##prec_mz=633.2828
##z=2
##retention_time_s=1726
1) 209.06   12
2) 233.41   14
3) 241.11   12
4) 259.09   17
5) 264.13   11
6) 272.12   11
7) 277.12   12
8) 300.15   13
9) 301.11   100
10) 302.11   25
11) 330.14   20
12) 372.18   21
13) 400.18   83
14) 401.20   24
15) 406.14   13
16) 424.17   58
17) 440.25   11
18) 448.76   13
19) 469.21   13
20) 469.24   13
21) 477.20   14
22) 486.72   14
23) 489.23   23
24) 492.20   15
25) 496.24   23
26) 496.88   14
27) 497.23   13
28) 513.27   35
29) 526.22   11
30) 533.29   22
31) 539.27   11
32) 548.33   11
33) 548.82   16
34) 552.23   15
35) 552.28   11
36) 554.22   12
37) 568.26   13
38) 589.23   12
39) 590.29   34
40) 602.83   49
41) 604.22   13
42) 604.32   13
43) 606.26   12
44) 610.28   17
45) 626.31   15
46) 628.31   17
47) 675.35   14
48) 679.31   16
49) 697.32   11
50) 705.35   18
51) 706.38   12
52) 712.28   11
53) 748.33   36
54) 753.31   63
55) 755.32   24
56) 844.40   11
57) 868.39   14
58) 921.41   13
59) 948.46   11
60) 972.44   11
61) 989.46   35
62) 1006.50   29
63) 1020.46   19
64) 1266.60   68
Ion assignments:
424.17: y3+ +FEE
552.23: y4+ +Q
753.31: y6+ +NS
301.11: b3+ +GEN
400.18: b4+ +V
513.27: b5+ +I
989.46: b9+
259.09: y2-H2O+
496.24: b5-NH3+
610.28: b6-NH3+
697.32: b7-NH3+
972.44: b9-NH3+
330.14: internal NSQ
Possible identities:
1) GENVINSQFEE | high
Modifications: none
Intensity explained: 36%
Bonds covered: 6 of 10
Taxon: Caulobacter vibrioides
Precursor neutral mass: 1264.551 Da
Order taken from the database: G1-N3, N6-S7

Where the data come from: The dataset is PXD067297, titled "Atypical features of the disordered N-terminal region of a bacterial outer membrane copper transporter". Source organism: Caulobacter vibrioides NA1000. Recorded for this sample: strain: NA1000; medium: PYE. The proteins had been digested by trypsin. Spectrometer: timsTOF Pro.